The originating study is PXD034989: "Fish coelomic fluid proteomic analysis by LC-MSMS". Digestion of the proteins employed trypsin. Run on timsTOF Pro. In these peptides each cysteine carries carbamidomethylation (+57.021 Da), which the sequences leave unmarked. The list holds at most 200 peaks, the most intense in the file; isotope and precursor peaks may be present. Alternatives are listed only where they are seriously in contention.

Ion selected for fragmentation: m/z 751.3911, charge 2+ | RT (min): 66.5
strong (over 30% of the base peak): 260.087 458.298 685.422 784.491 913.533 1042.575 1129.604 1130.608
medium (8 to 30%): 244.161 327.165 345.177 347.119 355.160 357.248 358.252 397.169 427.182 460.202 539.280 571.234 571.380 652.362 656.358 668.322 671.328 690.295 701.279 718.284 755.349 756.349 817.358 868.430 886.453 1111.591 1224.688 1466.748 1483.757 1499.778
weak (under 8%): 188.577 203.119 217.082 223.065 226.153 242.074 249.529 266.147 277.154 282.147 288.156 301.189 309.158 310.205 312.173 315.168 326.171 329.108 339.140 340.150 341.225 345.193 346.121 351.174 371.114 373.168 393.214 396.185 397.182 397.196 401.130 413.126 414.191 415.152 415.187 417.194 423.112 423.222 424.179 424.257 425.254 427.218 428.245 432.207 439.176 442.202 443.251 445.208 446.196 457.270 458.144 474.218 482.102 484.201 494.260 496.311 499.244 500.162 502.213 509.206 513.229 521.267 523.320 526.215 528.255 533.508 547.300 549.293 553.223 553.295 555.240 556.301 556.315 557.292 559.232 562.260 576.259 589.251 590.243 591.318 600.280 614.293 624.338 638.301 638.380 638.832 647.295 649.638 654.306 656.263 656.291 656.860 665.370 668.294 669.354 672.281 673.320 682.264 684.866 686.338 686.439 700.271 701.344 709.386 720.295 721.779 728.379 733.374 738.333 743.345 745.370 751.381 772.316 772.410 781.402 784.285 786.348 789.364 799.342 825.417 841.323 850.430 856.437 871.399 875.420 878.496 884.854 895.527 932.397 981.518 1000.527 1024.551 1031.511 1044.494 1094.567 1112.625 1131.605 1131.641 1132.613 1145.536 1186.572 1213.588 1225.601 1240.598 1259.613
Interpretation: GDSLSEEVNLTLPK 0.99
Mods: none
Molecular formula: C64H108N16O25
Theoretical neutral mass: 1500.7672 Da
Bonds covered: 11 of 13
Precursor neutral mass: 1500.768 Da
Stretches of unproven order: G1-D2, P13-K14
Peak labels:
217.082  int SE
226.153  y2-H2O
242.074  b3-H2O
244.161  y2
260.087  b3
288.156  int SLS
345.177  a4
346.121  int SEE
355.160  b4-H2O
357.248  y3
358.252  y3 iso1
373.168  b4
417.194  int SLSE
432.207  a5
457.270  y8++
458.298  y4
460.202  b5
556.301  y10-H2O++
571.234  b6-H2O
571.380  y5
589.251  b6
656.358  y12-H2O++
656.860  y12-H2O++ iso1
665.370  y12++
685.422  y6
690.295  a7
700.271  b7-H2O
718.284  b7
784.491  y7
789.364  a8
799.342  b8-H2O
817.358  b8
895.527  y8-H2O
913.533  y8
1024.551  y9-H2O
1042.575  y9
1044.494  b10
1111.591  y10-H2O
1129.604  y10
1130.608  y10 iso1
1131.605  y10 iso2
1132.613  y10 iso3
1145.536  b11
1224.688  y11-H2O
1240.598  b12-H2O